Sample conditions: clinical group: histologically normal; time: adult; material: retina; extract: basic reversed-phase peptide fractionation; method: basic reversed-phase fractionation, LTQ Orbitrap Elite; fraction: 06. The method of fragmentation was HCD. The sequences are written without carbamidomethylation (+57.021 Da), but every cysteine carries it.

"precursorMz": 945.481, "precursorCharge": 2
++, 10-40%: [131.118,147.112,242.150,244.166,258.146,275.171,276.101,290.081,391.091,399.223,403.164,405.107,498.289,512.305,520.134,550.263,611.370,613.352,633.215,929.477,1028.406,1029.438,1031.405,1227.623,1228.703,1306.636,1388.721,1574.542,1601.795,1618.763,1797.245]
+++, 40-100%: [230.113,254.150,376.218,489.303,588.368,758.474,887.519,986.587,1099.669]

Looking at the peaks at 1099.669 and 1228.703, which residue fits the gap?
The match is glutamate (E): gap 129.034, residue mass 129.043.

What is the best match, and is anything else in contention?
1. GTIDDCELVEGLVLTQK [99%]

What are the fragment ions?
376.22 -> y3, 887.52 -> y8, 489.30 -> y4, 758.47 -> y7, 1099.67 -> y10, 986.59 -> y9, 254.15 -> b3-H2O, 588.37 -> y5, 230.11 -> internal TQ, 399.22 -> internal LVEG, 520.13 -> internal DDCE, 1228.70 -> y11, 391.09 -> internal DDC, 403.16 -> internal CEL, 147.11 -> y1, 275.17 -> y2, 244.17 -> a3, 290.08 -> internal CE, 258.15 -> y2-NH3, 405.11 -> internal DCE

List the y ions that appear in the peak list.
y1, y2, y3, y4, y5, y7, y8, y9, y10 and y11.

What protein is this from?
T-complex protein 1 subunit delta (CCT4, P50991), residues 216 to 232.

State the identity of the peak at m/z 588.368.
For m/z 588.368, the assignment is y5: the last 5 residues (VLTQK), charge 1+.